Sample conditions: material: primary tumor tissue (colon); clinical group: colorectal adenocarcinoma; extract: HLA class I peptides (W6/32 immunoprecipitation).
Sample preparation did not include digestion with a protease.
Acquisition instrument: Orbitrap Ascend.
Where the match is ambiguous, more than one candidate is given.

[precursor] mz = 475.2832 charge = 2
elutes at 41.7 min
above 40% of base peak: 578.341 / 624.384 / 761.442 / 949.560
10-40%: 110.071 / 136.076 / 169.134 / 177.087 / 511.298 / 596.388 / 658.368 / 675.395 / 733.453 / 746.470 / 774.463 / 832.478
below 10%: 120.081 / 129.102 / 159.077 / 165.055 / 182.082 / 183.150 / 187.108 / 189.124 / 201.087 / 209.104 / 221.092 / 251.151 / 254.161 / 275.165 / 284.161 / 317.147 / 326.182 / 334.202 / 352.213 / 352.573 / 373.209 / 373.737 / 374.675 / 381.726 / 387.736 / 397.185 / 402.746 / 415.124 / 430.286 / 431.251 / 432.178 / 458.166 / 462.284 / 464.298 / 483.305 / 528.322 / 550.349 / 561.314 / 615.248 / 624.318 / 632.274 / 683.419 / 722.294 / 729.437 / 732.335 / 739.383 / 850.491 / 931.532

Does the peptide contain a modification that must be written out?
No, none.

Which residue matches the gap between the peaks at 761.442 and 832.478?
For a gap of 71.036, the match is alanine (A), with residue mass 71.037.

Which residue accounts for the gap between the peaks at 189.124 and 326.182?
The gap amounts to 137.058; the matching residue is histidine (H) at residue mass 137.059.

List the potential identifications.
1. GRSPLIHAV	99%

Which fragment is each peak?
y2+ (189.124); y3+ (326.182); b5+ (511.298); b6+ (624.384); b7+ (761.442); b8+ (832.478); a5+ (483.305); a6+ (596.388); p+ (949.560); immonium H (110.071)
Likely also present: RPPLNPVSA, 2+, precursor 475.78. Ions: y2+ (177.087); b2+ (254.161); y4+ (373.209); b4+ (464.298); b5+ (578.341); b6+ (675.395); b7+ (774.463)